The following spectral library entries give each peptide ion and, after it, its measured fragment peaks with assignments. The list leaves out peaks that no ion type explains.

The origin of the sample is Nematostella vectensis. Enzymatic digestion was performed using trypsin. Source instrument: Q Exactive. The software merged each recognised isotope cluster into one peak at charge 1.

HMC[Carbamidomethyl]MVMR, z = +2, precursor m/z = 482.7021
72.081,7 "immonium V"
104.053,5 "immonium M"
110.072,100 "immonium H"
175.119,16 "y1"
241.112,9 "a2"
269.107,24 "b2"
536.266,5 "y4"
696.298,37 "y5"
827.336,26 "y6"
964.397,45 "precursor"
P(correct): 0.98